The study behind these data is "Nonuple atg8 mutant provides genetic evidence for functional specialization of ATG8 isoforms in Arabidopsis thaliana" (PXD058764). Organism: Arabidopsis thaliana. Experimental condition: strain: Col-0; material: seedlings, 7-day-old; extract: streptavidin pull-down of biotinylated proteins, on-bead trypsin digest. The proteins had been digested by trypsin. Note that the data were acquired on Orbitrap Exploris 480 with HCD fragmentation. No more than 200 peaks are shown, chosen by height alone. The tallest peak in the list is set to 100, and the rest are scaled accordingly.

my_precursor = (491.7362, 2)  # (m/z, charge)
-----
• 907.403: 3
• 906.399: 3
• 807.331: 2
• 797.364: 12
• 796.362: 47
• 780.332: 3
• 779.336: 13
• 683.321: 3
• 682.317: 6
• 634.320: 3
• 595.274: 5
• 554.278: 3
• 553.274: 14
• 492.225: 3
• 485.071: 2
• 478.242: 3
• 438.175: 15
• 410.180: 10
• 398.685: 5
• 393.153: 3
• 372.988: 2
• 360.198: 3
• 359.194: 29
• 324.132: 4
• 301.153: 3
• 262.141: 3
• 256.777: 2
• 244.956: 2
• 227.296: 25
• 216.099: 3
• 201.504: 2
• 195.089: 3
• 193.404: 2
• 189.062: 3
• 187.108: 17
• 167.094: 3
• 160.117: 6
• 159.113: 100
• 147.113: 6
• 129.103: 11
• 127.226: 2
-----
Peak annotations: 147.113 y1, 262.141 y2, 359.194 y3, 553.274 y5, 682.317 y6, 796.362 y7, 398.685 y7^2, 187.108 b2, 301.153 b3, 129.103 y1-18, 478.242 y4-18, 779.336 y7-17, 159.113 a2, 167.094 internal GH-28, 195.089 internal GH, 324.132 internal EGH, 438.175 internal NEGH, 160.117 a2 13C, 360.198 y3 13C, 554.278 y5 13C, 683.321 y6 13C, 797.364 y7 13C
Proposed peptides:
#1 SVNEGHPDK	90%
Precursor error: +6.4 ppm
Share of listed intensity explained: 79%
Bonds covered: 6 of 8
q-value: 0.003
Precursor neutral mass: 981.458 Da
Peptide ends: one end was not made by the enzyme
Order taken from the database: S1-V2, G5-H6